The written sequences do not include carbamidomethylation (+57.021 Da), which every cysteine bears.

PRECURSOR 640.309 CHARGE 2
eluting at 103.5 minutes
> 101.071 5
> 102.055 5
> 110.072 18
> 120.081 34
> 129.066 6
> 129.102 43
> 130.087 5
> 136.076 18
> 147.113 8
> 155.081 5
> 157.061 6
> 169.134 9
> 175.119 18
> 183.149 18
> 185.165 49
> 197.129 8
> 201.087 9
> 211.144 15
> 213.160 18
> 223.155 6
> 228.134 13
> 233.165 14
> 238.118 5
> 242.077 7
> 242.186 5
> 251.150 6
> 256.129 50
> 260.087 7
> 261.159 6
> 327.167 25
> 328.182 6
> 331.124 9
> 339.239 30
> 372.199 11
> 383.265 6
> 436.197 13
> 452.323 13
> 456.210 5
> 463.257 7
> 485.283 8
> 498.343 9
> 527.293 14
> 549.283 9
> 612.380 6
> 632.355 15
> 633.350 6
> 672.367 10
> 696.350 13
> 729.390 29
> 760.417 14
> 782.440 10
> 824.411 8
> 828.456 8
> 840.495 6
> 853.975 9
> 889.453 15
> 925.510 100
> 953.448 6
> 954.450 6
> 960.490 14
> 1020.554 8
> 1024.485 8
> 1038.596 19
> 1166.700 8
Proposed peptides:
1. [Formyl]-QVAEQFLNM[Oxidation]R [90%]
Elemental formula: C54H86N16O18S; Intensity explained: 33%; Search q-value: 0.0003; Source protein: Cytochrome b-c1 complex subunit 2, mitochondrial (Uqcrc2, Q9DB77); Protein positions: 232-241; Taxon: Mus musculus; Measured neutral mass: 1278.603 Da; Order not shown by the fragments: N8-M9
Peaks accounted for: 101.071 (imm(Q)); 102.055 (imm(E)); 120.081 (imm(F)); 129.066 (a1); 157.061 (b1); 175.119 (y1); 228.134 (a2); 238.118 (b2-H2O); 256.129 (b2); 327.167 (b3); 372.199 (y3-CH4SO); 436.197 (y3); 456.210 (b4); 485.283 (y4-CH4SO); 549.283 (y4); 632.355 (y5-CH4SO); 696.350 (y5); 824.411 (y6); 889.453 (y7-CH4SO); 953.448 (y7); 954.450 (y7 isotope); 960.490 (y8-CH4SO); 1024.485 (y8)

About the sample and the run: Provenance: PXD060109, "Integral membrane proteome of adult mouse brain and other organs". Organism of origin: Mus musculus. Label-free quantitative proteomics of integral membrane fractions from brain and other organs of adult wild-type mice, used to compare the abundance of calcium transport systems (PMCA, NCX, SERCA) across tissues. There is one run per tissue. The sample: genotype: wild type; material: heart; extract: integral membrane fraction (carbonate-extracted); time: adult. Protease used: trypsin.